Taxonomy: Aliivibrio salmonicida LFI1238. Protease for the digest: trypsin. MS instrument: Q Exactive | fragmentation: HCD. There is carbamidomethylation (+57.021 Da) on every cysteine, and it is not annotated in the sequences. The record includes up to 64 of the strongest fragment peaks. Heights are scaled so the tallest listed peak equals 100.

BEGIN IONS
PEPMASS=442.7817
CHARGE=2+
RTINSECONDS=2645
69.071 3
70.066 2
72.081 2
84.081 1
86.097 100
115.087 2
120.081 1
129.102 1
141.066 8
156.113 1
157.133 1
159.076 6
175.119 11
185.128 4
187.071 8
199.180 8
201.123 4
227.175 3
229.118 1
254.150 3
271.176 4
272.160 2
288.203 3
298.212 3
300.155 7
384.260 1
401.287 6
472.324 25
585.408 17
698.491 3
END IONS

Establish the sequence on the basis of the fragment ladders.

At charge 2+, a precursor m/z of 442.7817 gives a neutral mass of 883.549 Da.

y ladder from the C-terminus, baseline water + proton = 19.018:
y1 175.119: +156.101 = R
y2 288.203: +113.084 = L/I
y3 401.287: +113.084 = L/I
y4 472.324: +71.037 = A
y5 585.408: +113.084 = L/I
y6 698.491: +113.083 = L/I
Whole peptide (MH+) minus the last y ion: 186.07 = a gap, perhaps W, or A + D, or E + G

b ladder as read from the N-terminus, with a proton (1.007) as the base:
b? 187.071: +186.064 = a gap, perhaps W, or A + D, or E + G
b? 300.155: +113.084 = L/I

That gives <186.064>LLALLR; these steps do not settle the rest. Mass does not tell L from I, so L stands for either.

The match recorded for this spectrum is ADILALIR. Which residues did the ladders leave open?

- AD: calculated 186.064, observed 186.064
The peptide's calculated mass is 883.549 Da.

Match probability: 99%
Peak labels:
- y1 +R, 175.12
- y2 +I, 288.20
- y3 +L, 401.29
- y4 +A, 472.32
- y5 +L, 585.41
- y6 +I, 698.49
- b2 +AD, 187.07
- b3 +I, 300.16
- y2-NH3, 271.18
- y3-NH3, 384.26
- a2, 159.08
- a3, 272.16
- int. LA-CO, 157.13
- int. LA, 185.13
- int. IL-CO, 199.18
- int. DI-CO, 201.12
- int. IL, 227.18
- int. DI, 229.12
- int. ILA, 298.21
- imm(L/I), 86.10